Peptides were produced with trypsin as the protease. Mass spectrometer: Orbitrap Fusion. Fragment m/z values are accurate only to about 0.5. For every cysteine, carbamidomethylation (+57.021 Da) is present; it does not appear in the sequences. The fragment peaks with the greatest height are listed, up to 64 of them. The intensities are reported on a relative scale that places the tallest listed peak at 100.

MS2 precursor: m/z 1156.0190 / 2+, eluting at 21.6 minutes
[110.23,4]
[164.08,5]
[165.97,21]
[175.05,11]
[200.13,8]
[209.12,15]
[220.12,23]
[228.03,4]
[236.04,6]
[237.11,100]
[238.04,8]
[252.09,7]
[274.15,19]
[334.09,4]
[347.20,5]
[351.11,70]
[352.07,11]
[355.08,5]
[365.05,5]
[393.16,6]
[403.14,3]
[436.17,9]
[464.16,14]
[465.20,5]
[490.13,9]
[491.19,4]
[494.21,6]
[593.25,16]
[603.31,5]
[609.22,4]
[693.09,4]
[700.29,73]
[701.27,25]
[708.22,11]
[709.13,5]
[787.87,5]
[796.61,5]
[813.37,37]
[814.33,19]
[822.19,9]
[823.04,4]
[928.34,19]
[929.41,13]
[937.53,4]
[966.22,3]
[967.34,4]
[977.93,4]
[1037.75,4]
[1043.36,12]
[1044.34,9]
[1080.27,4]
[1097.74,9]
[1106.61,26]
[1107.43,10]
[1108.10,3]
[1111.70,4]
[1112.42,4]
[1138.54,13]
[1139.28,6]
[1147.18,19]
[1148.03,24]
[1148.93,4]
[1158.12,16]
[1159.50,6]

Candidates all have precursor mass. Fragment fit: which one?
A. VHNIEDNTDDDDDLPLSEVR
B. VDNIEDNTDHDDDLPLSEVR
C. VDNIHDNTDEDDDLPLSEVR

A

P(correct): 99%
Ion assignments:
y1+ 175.05
a2+ 209.12
b2+ 237.11
y2+ 274.15
b3-NH3+ 334.09
b3+ 351.11
b3+ 13C 352.07
y3+ 403.14
a4+ 436.17
b4+ 464.16
b4+ 13C 465.20
y4+ 490.13
y4+ 13C 491.19
b5+ 593.25
y5+ 603.31
y6+ 700.29
y6+ 13C 701.27
b6+ 708.22
b6+ 13C 709.13
y7+ 813.37
y7+ 13C 814.33
b7+ 822.19
b7+ 13C 823.04
y8+ 928.34
y8+ 13C 929.41
y9+ 1043.36
y9+ 13C 1044.34
y19++ 1106.61
prec-H2O++ 1147.18